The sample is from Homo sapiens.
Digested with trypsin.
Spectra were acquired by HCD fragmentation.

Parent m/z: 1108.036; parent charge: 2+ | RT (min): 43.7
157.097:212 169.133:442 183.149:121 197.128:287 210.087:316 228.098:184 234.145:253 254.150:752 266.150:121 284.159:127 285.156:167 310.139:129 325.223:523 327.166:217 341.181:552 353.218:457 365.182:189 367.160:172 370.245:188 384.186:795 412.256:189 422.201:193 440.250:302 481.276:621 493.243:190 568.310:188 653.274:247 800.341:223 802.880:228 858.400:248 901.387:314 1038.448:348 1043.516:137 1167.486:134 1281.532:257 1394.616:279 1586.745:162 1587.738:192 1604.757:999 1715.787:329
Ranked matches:
1) [Carbamyl]-SPVGVQPILNEHTFC[Carbamidomethyl]AGMSK | 0.99
PTMs: carbamylation on the N-terminus and carbamidomethylation on C15
Formula: C95H151N27O30S2
Explained intensity: 75%
Bond coverage: 14 of 19
Protein's organism: Homo sapiens
Measured neutral mass: 2214.057 Da
Peak annotations:
157.097 212 VG internal
169.133 442 PV-CO internal
183.149 121 ?
197.128 287 PV internal
210.087 316 b2-H2O
228.098 184 b2
234.145 253 y2
254.150 752 PVG internal
266.150 121 ?
284.159 127 ?
285.156 167 GVQ internal
310.139 129 ?
325.223 523 ?
327.166 217 b3
341.181 552 ?
353.218 457 PVGV internal
365.182 189 y3
367.160 172 ?
370.245 188 ?
384.186 795 b4
412.256 189 ?
422.201 193 ?
440.250 302 ?
481.276 621 PVGVQ internal
493.243 190 y5
568.310 188 ?
653.274 247 y6
800.341 223 y7
802.880 228 y14++
858.400 248 y15-NH3++
901.387 314 y8
1038.448 348 y9
1043.516 137 ?
1167.486 134 y10
1281.532 257 y11
1394.616 279 y12
1586.745 162 y14-H2O
1587.738 192 y14-NH3
1604.757 999 y14
1715.787 329 y15-NH3